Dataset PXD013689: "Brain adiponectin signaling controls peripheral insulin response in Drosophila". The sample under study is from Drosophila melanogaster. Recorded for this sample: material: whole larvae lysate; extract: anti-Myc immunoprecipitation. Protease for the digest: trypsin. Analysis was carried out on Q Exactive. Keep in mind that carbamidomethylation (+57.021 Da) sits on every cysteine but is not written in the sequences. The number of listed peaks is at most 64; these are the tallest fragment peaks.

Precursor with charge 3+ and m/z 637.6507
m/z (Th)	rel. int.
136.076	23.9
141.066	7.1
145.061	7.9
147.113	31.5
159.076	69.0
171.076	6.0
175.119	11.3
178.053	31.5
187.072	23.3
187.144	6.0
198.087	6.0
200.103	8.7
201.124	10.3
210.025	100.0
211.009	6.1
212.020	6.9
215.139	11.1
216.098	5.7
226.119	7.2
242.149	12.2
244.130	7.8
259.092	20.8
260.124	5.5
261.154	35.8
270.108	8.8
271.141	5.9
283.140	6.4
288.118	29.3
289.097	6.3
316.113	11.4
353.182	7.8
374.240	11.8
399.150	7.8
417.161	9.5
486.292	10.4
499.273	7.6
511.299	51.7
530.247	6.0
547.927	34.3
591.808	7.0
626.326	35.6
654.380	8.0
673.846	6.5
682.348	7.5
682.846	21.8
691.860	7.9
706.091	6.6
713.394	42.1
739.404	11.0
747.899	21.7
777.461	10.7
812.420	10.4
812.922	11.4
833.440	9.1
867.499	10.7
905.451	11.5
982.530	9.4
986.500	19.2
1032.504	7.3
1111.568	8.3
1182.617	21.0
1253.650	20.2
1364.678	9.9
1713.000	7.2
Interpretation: TGEELQAAEDKIN[Deamidated]HLNK, probability 0.99
Calculated monoisotopic mass: 1909.9381 Da
Matched intensity: 57%
Assignments: 147.113 (y1), 261.154 (y2), 374.240 (y3), 511.299 (y4), 626.326 (y5), 739.404 (y6), 867.499 (y7), 982.530 (y8), 1111.568 (y9), 1182.617 (y10), 591.808 (y10^2), 1253.650 (y11), 747.899 (y13^2), 812.420 (y14^2), 905.451 (y16^2), 159.076 (b2), 288.118 (b3), 417.161 (b4), 530.247 (b5), 244.130 (y2-NH3), 1364.678 (y12-NH3), 682.348 (y12-H2O^2), 682.846 (y12-NH3^2), 141.066 (b2-H2O), 270.108 (b3-H2O), 399.150 (b4-H2O), 260.124 (a3), 187.072 (GE internal), 200.103 (QA internal), 242.149 (LQ internal), 259.092 (EE internal), 271.141 (QAA internal), 316.113 (GEE internal), 812.922 (y14^2 iso1)